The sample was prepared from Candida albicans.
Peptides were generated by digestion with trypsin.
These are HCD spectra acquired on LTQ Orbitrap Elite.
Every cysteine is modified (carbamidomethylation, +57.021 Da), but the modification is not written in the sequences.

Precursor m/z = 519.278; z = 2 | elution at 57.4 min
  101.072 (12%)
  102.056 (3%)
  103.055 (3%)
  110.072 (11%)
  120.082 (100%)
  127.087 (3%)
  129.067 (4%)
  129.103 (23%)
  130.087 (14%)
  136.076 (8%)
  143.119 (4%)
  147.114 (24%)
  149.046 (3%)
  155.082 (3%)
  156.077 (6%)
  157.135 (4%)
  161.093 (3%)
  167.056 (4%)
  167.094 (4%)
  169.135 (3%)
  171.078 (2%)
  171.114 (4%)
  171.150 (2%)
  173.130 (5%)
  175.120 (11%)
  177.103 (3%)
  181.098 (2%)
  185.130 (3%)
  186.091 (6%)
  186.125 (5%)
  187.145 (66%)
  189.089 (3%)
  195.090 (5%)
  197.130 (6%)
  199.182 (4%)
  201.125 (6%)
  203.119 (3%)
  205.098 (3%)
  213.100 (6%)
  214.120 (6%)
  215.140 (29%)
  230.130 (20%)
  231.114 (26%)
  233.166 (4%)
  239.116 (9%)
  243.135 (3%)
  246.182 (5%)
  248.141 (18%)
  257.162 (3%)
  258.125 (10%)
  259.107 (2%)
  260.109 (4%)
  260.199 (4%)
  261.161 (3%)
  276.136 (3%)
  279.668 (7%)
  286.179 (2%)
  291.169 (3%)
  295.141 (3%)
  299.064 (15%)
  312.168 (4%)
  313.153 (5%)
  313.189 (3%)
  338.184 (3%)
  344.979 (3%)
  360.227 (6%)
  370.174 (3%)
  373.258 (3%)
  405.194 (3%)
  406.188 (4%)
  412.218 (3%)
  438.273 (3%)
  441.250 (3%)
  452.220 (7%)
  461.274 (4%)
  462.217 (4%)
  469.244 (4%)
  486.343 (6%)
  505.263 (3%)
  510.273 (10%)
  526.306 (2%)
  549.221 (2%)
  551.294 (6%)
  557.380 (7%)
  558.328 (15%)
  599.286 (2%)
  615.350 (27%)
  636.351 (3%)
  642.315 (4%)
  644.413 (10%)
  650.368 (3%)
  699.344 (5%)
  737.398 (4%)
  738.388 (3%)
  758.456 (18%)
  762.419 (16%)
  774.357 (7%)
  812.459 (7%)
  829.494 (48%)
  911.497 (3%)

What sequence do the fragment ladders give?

The precursor m/z of 519.278 at charge 2+ translates to a neutral mass of 1036.541 Da.

y ions read from the C-terminal end; the starting point is water plus a proton (19.018):
y1 147.114: +128.096 = K
y2 246.182: +99.068 = V
y3 360.227: +114.045 = N
y4 461.274: +101.047 = T
y5 558.328: +97.054 = P
y6 615.350: +57.022 = G
y7 762.419: +147.069 = F
How far from the last y ion to MH+? 275.13 = a gap that could be F + Q, or K + M(+15.99)

Partial sequence: [gap 275.13]FGPTNVK.

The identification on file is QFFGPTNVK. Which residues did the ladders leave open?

QF weighs 275.127, for the gap of 275.13.
The peptide's calculated mass is 1036.534 Da.

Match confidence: 99%
Peaks accounted for:
- y1 +K, 147.114
- y2 +V, 246.182
- y3 +N, 360.227
- y4 +T, 461.274
- y5 +P, 558.328
- y5++, 279.668
- y6 +G, 615.350
- y7 +F, 762.419
- b2 +QF, 276.136
- y1-H2O, 129.103
- y1-NH3, 130.087
- b2-H2O, 258.125
- b2-NH3, 259.107
- b3-H2O, 405.194
- b4-H2O, 462.217
- b7-H2O, 774.357
- a1, 101.072
- a2, 248.141
- parent-H2O++, 510.273
- int. PTN-H2O, 295.141
- int. PTN, 313.153
- int. GPTN, 370.174
- immonium F, 120.082